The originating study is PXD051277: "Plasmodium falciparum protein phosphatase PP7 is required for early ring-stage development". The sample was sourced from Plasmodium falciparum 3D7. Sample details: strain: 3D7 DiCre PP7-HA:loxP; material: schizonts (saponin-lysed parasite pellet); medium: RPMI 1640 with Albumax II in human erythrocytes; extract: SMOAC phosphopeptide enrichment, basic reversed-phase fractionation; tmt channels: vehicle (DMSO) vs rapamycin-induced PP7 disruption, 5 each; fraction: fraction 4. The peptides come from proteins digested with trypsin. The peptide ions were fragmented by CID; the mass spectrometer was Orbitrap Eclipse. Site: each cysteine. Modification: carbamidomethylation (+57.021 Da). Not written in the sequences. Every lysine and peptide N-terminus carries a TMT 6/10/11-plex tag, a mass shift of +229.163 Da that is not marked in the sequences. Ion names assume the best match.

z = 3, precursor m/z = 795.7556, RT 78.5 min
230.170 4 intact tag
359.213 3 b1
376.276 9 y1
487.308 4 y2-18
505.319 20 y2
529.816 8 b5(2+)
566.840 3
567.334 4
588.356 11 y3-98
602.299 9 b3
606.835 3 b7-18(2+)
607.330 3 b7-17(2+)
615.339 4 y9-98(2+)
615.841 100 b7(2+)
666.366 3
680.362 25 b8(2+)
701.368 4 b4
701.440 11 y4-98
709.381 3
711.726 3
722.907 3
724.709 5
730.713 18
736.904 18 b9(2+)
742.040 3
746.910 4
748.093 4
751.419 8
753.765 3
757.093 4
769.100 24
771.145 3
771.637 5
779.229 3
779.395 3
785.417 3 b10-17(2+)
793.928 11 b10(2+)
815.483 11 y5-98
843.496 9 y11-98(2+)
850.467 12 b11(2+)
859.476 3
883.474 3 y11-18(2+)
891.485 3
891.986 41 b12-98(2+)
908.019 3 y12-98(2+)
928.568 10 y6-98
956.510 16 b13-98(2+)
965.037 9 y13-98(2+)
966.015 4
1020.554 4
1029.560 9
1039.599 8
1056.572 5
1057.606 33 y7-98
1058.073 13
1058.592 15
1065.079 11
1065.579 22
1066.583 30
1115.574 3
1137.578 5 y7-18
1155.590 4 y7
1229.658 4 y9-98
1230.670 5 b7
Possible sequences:
1) ENEVKGDELNLT(ph)EK | 99%
PTMs: phosphorylation on T12 | Theoretical neutral mass: 2384.2445 Da | Precursor error: +0.2 ppm | Explained intensity: 64% | Bonds covered: 11 of 13 | Source protein: Transcriptional coactivator ADA2 (PF3D7_1014600, Q8IJP9) | Location: 2161-2174 | Protein's organism: Plasmodium falciparum